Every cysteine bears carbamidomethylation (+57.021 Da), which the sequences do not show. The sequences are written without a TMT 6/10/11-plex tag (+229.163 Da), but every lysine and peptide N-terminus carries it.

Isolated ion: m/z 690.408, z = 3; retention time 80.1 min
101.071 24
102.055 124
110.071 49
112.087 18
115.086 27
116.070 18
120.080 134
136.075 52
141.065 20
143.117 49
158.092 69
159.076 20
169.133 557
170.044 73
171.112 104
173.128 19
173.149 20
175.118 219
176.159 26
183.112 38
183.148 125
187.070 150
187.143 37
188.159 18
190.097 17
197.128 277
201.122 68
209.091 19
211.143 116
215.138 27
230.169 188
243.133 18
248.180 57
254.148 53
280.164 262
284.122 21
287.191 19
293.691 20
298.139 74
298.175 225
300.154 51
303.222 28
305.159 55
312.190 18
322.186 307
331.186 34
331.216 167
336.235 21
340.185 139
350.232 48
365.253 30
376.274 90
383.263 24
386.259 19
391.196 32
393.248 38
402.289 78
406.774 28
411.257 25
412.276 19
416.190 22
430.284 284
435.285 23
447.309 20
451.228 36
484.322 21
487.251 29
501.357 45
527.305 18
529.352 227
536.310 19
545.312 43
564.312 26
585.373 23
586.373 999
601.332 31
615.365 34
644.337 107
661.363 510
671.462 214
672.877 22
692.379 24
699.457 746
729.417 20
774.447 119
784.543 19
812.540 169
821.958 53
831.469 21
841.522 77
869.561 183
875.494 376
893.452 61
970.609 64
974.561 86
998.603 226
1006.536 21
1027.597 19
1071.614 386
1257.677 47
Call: TVVGILGEPVTLPLEFR 99%
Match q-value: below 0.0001
Observed mass: 2068.202 Da
Stretches of unproven order: none
Interpreted peaks:
m/z 586.37: b4
m/z 699.46: b5
m/z 169.13: internal-PV-CO
m/z 661.36: y5
m/z 1071.61: y9
m/z 875.49: y7
m/z 322.19: y2
m/z 430.28: b2
m/z 197.13: internal-PV
m/z 280.16: internal-PVT-H2O
m/z 529.35: b3
m/z 998.60: b8
m/z 298.18: internal-PVT
m/z 175.12: y1
m/z 671.46: a5
m/z 230.17: tag ion
m/z 869.56: b7
m/z 812.54: b6
m/z 331.22: b1
m/z 187.07: internal-GE
m/z 340.19: internal-PLE
m/z 120.08: imm(F)
m/z 183.15: internal-LP-CO
m/z 102.06: imm(E)
m/z 774.45: y6
m/z 211.14: internal-LP
m/z 644.34: y5-NH3
m/z 171.11: internal-GI
m/z 974.56: y8
m/z 402.29: a2
m/z 158.09: y1-NH3
m/z 201.12: internal-VT
m/z 970.61: a8
m/z 305.16: y2-NH3
m/z 300.15: internal-LGE
m/z 143.12: internal-GI-CO
m/z 1257.68: y11
m/z 501.36: a3
m/z 183.11: internal-VT-H2O
m/z 187.14: internal-TL-CO
m/z 451.23: y3
m/z 331.19: y5++
m/z 487.25: internal-PLEF
m/z 303.22: a1
m/z 215.14: internal-TL
m/z 564.31: y4
m/z 411.26: internal-PVTL
m/z 383.26: internal-VGIL
m/z 284.12: internal-GEP
m/z 159.08: internal-GE-CO
m/z 784.54: a6
m/z 536.31: y9++
m/z 412.28: b2-H2O
m/z 173.13: internal-VT-CO
m/z 527.31: y9-H2O++
m/z 112.09: imm(R-NH3)
m/z 243.13: internal-LE
m/z 312.19: internal-TLP

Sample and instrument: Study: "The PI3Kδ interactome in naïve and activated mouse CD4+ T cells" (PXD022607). Organism(s): Mus musculus. Recorded for this sample: material: CD4+ T cell blasts; extract: streptavidin affinity purification; mixed: p110δ-AviTag vs control pull-down, unstimulated vs TCR-stimulated. Proteins were proteolysed with trypsin. Recorded with HCD fragmentation (instrument: Q Exactive Plus).